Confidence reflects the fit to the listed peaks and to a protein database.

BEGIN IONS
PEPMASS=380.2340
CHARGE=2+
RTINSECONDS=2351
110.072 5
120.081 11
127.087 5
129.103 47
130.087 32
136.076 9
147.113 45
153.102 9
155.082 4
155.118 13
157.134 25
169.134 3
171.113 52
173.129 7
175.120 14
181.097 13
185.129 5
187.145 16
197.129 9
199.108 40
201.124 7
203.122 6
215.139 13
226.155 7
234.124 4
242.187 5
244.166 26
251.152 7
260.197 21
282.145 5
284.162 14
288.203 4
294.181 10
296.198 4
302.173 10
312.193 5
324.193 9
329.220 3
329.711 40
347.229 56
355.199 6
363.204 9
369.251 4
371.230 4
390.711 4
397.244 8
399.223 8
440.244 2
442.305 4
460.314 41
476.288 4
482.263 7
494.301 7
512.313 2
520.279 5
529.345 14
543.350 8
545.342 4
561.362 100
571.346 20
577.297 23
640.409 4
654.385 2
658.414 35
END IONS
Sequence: TPTISLK
Confidence: 65%
Also possible: TPTLSLK - 35%
The I/L forms fit the peaks equally well.
Measured neutral mass: 758.453 Da
Assignments for the first candidate: y1-18 = 129.103; y1-17 = 130.087; y1 = 147.113; a2 = 171.113; int(IS-28) = 173.129; b2-18 = 181.097; int(TI-28) = 187.145; int(TI-18) = 197.129; b2 = 199.108; int(IS) = 201.124; int(TI) = 215.139; y2-18 = 242.187; y2 = 260.197; b3-18 = 282.145; int(TIS-18) = 284.162; int(PTI-18) = 294.181; int(TIS) = 302.173; int(PTI) = 312.193; y3-18 = 329.220; y6^2 = 329.711; y3 = 347.229; p-18^2 = 371.230; int(PTIS) = 399.223; y4-18 = 442.305; y4 = 460.314; b5-18 = 482.263; y5-18 = 543.350; y5 = 561.362; y6-18 = 640.409; y6 = 658.414

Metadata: Sample source (organism): Homo sapiens. Protease: trypsin. Fragmentation was done with HCD.